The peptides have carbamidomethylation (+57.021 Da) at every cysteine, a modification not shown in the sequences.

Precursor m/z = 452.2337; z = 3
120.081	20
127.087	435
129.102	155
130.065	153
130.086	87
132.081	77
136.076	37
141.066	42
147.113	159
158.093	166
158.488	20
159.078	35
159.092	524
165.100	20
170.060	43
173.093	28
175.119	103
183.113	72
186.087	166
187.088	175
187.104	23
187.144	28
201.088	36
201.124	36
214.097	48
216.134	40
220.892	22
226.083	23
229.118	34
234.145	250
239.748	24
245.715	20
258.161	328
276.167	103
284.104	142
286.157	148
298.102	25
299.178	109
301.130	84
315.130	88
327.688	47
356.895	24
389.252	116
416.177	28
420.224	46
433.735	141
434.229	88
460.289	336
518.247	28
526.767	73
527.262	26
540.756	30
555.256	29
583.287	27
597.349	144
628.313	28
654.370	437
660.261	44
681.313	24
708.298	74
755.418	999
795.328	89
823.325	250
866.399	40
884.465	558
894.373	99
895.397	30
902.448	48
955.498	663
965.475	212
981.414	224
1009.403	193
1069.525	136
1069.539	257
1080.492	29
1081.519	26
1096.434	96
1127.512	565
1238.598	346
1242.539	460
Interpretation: VWNAETGHAITR
How sure: confident
Calculated mass: 1353.6789 Da
Precursor error: +0.2 ppm
From protein: U3 small nucleolar RNA-associated protein 4 homolog (LOC113501228, A0A7E5WD50)
Observed mass: 1353.679 Da
Assigned peaks:
175.119 → y1
276.167 → y2
389.252 → y3
460.289 → y4
597.349 → y5
299.178 → y5++
654.370 → y6
327.688 → y6++
755.418 → y7
884.465 → y8
955.498 → y9
1069.539 → y10
628.313 → y11++
286.157 → b2
158.093 → y1-NH3
1238.598 → y11-NH3
258.161 → a2
141.066 → TG-H2O internal
159.078 → TG internal
173.093 → AE-CO internal
186.087 → NA internal
201.088 → AE internal
301.130 → WN internal
315.130 → NAE internal
416.177 → NAET internal
159.092 → imm. W

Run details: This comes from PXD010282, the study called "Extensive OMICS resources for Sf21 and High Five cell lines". The study's record names Spodoptera frugiperda and Trichoplusia ni. The sample: strain: High Five; material: cells; extract: tryptic peptides, high pH reversed-phase prefractionated; method: MaxQuant Andromeda peak list, HCD FTMS. Proteolysis: trypsin. Peaks come from MaxQuant's processed lists, in which most multiply charged fragments are given as 1+.